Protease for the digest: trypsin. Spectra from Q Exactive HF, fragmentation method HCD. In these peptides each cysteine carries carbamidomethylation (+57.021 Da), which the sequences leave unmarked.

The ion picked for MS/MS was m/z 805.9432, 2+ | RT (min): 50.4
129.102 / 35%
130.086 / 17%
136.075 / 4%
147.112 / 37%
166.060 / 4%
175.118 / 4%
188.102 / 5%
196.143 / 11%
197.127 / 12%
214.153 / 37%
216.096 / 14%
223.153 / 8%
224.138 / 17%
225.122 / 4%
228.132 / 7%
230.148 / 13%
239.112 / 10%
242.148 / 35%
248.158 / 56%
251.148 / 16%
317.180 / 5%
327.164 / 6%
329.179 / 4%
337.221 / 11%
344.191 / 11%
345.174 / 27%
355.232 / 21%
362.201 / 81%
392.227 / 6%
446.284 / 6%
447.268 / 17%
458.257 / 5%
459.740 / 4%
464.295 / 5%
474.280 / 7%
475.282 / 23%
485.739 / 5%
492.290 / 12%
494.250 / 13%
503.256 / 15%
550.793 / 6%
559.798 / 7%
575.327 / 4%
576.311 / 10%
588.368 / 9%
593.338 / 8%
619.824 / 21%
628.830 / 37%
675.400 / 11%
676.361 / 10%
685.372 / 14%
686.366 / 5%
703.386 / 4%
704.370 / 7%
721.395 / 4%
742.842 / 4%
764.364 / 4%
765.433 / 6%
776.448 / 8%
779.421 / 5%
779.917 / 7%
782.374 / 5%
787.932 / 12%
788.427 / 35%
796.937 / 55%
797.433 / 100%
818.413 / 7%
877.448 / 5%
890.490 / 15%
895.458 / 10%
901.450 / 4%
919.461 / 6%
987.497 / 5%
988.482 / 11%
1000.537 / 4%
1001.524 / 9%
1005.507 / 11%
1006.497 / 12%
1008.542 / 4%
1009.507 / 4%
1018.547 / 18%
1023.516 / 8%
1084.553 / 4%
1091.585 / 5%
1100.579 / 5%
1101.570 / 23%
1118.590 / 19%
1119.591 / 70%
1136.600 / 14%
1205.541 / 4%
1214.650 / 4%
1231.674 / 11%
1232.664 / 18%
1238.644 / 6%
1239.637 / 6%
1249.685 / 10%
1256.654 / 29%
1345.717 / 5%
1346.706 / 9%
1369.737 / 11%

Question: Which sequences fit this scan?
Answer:
  QLLHTQNTSLINTK (confidence 0.99)

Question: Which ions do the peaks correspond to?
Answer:
129.102 y1-H2O
130.086 y1-NH3
147.112 y1
188.102 NT-CO internal
214.153 a2
216.096 NT internal
223.153 LH-CO internal
224.138 b2-H2O
225.122 b2-NH3
228.132 IN internal
230.148 y2-H2O
239.112 HT internal
242.148 b2
248.158 y2
251.148 LH internal
329.179 INT internal
337.221 b3-H2O
344.191 y3-H2O
345.174 y3-NH3
355.232 b3
362.201 y3
458.257 y4-NH3
459.740 b8-H2O++
464.295 a4
474.280 b4-H2O
475.282 y4
492.290 b4
503.256 b9-H2O++
559.798 b10-H2O++
575.327 b5-H2O
576.311 b5-NH3
588.368 y5
593.338 b5
619.824 y11-H2O++
628.830 y11++
675.400 y6
676.361 y12-H2O++
685.372 y12++
703.386 b6-H2O
704.370 b6-NH3
721.395 b6
776.448 y7
796.937 p-H2O++
797.433 p-NH3++
818.413 b7-NH3
890.490 y8
919.461 b8-NH3
1000.537 y9-H2O
1001.524 y9-NH3
1005.507 b9-H2O
1006.497 b9-NH3
1018.547 y9
1023.516 b9
1118.590 b10-H2O
1119.591 y10
1136.600 b10
1231.674 b11-H2O
1232.664 b11-NH3
1238.644 y11-H2O
1239.637 y11-NH3
1249.685 b11
1256.654 y11
1345.717 b12-H2O
1346.706 b12-NH3
1369.737 y12